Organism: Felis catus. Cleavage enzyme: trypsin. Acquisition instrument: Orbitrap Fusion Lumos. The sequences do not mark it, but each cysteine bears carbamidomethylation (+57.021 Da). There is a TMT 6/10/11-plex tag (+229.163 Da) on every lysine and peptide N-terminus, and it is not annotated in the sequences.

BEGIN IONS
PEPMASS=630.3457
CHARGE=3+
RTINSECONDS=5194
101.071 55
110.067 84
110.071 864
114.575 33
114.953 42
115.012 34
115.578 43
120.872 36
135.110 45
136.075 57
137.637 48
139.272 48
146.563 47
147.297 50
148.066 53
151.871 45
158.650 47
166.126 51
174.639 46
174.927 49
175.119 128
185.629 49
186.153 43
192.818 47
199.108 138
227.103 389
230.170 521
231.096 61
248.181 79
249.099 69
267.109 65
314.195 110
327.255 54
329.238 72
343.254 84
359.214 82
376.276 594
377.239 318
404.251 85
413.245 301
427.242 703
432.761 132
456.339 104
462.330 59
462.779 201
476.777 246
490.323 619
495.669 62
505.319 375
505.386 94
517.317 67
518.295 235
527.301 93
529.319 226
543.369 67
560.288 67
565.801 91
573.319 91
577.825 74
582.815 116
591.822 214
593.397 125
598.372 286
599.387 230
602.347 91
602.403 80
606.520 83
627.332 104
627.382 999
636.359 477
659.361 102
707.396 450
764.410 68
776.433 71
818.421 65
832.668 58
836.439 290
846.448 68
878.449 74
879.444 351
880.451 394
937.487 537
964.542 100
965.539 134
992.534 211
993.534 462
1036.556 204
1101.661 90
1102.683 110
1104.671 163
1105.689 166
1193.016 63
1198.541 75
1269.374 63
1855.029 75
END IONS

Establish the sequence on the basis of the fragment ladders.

The precursor at m/z 630.3457 with charge 3+ has a neutral mass of 1888.015 Da.

y-ion ladder, read starting at the C-terminus, from H2O plus a proton (19.018):
y1 376.276: +357.258 = K(+229.16)
y2 505.319: +129.043 = E
y3 636.359: +131.040 = M
y4 707.396: +71.037 = A
y5 836.439: +129.043 = E
y6 937.487: +101.048 = T
y7 1036.556: +99.069 = V
Delta mass, final y ion to intact peptide (MH+): 852.47 = a gap, left open

The b-ion series, read from the N-terminus, with a start of 1.007 (one proton):
b1 377.239: +376.232 = F with the terminal +229.16
b2 490.323: +113.084 = L/I
b3 627.382: +137.059 = H

b 627.382 plus y 1036.556 differs from the neutral mass plus two protons by 226.09 = a gap that may be E + P (this step gives no order)

These steps get as far as FLH[gap 226.09]VTEAMEK, leaving the gaps open. Any L could be I.

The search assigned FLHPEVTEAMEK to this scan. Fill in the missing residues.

- PE: calculated 226.095, observed 226.09
The peptide's calculated mass is 1888.017 Da.

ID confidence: 99%
Fragment matches: b3 (627.382); imm. H (110.071); b5^2 (427.242); b2 (490.323); y1 (376.276); y6 (937.487); whole tag (230.170); y3 (636.359); y4 (707.396); int PE (227.103); y2 (505.319); b1 (377.239); y5 (836.439); b6^2 (476.777); b7-18^2 (518.295); a3 (599.387); b8^2 (591.822); y7 (1036.556); int PE-28 (199.108); b8-18^2 (582.815); b3^2 (314.195); b7^2 (527.301); y5-18 (818.421); int TE (231.096); a2 (462.330)